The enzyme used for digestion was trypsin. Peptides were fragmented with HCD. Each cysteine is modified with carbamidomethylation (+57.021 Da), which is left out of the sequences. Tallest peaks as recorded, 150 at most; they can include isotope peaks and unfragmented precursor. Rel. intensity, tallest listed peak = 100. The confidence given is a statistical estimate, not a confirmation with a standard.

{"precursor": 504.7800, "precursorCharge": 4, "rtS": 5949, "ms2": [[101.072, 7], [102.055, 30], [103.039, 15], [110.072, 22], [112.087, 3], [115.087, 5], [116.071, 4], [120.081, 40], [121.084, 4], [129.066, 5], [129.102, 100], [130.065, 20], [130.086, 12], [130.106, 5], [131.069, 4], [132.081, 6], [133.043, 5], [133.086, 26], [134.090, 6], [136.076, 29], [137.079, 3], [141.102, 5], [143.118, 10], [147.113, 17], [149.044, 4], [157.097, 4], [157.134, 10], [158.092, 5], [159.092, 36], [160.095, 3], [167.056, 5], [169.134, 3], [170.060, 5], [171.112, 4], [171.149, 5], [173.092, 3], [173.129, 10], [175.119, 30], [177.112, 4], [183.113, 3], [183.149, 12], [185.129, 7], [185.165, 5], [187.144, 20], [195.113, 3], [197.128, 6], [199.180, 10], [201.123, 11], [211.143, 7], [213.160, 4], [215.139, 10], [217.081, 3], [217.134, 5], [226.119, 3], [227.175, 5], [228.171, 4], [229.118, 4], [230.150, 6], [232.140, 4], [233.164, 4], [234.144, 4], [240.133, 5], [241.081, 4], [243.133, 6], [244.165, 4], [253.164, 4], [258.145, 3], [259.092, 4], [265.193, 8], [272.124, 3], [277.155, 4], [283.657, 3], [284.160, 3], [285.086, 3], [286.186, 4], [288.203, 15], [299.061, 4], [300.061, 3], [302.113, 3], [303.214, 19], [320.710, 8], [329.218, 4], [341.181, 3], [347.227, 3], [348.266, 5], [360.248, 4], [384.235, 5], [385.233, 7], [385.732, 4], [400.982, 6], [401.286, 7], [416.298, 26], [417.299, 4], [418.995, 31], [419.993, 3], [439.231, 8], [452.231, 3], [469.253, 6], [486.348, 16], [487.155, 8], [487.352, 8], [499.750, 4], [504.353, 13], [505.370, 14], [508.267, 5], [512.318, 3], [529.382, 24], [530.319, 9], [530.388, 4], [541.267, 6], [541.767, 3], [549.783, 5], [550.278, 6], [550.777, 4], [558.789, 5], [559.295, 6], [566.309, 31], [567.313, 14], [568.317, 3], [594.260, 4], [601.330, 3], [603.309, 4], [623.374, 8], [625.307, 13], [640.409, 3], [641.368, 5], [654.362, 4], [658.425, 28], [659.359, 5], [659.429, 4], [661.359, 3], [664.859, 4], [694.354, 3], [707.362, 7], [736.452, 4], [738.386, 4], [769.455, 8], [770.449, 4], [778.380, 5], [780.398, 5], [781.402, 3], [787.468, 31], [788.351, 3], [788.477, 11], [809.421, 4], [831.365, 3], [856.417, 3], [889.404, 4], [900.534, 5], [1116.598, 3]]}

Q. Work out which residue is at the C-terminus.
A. K = lysine.

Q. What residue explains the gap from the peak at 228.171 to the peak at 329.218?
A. They sit 101.047 apart, and that matches threonine (T) (residue mass 101.048).

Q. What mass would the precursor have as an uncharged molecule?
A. Neutral mass = 4 × (m/z − 1.00728) = 2015.091 Da.

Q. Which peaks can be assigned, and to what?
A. Q immonium = 101.072, E immonium = 102.055, R-NH3 immonium = 112.087, y1-H2O = 129.102, y1-NH3 = 130.086, y1-H2O M+1 = 130.106, y1 = 147.113, W immonium = 159.092, W immonium M+1 = 160.095, b2-NH3 = 211.143, b2 = 228.171, y4 2+ = 265.193, y2-NH3 = 286.186, y2 = 303.214, y5-H2O 2+ = 320.710, b3 = 329.218, y6-H2O 2+ = 385.233, y6-H2O 2+ M+1 = 385.732, y3 = 416.298, y3 M+1 = 417.299, b8-NH3 2+ = 499.750, b8 2+ = 508.267, internal ELIR = 512.318, y4 = 529.382, y4 M+1 = 530.388, b9-H2O 2+ = 549.783, b9-NH3 2+ = 550.278, b9-NH3 2+ M+1 = 550.777, b9 2+ = 558.789, b9 2+ M+1 = 559.295, y5-H2O = 640.409, y5 = 658.425, y5 M+1 = 659.429, y6-H2O = 769.455, y6 = 787.468, y6 M+1 = 788.477

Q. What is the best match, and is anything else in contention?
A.
1. KVTKEQWDTIEELIRK: 90%

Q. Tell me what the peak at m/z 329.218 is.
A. The signal at m/z 329.218 is annotated b3: the first 3 residues (KVT), charge 1+.

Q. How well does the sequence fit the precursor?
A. The mass error is -7.1 ppm, as the calculated m/z is 504.7836.

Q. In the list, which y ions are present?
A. y1, y2, y3, y4, y5 and y6.